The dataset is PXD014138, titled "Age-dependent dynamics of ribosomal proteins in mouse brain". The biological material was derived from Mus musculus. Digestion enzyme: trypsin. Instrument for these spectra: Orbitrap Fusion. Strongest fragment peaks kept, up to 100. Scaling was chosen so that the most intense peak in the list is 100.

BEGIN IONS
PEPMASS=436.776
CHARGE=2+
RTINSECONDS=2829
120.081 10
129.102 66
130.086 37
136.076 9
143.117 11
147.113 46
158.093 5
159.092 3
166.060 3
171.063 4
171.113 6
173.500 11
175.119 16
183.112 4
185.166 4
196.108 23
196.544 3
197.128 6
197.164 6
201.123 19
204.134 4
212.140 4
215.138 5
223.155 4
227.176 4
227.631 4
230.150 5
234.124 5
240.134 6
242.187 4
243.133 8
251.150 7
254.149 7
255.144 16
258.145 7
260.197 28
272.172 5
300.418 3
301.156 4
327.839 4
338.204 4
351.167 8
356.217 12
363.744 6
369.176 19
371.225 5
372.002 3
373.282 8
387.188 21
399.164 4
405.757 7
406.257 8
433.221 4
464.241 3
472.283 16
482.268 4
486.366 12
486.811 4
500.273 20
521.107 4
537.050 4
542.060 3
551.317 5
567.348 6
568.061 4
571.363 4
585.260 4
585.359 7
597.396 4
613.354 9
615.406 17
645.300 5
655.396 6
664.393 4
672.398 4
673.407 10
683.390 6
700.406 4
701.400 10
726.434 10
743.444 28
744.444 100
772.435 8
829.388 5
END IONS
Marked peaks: {"147.113": "y1", "260.197": "y2", "373.282": "y3", "486.366": "y4", "615.406": "y5", "744.444": "y6", "258.145": "b2", "387.188": "b3", "500.273": "b4", "613.354": "b5", "726.434": "b6", "129.102": "y1-H2O", "130.086": "y1-NH3", "242.187": "y2-H2O", "597.396": "y5-H2O", "240.134": "b2-H2O", "369.176": "b3-H2O", "482.268": "b4-H2O", "230.150": "a2", "585.359": "a5", "215.138": "internal EL-CO", "227.176": "internal LL", "243.133": "internal EL", "356.217": "internal ELL"}
Top hit: KT[Formyl]ELLLK
Confidence: high
Modifications: formylation on T2; Molecular formula: C40H73N9O12; Theoretical neutral mass: 871.5379 Da; Matched intensity: 53%; Backbone bonds with an ion: 6 of 6; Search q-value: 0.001; Protein match: Coiled-coil domain-containing protein 146 (Ccdc146, E9Q9F7); Protein positions: 388-394; Order not fixed by the main ion series: none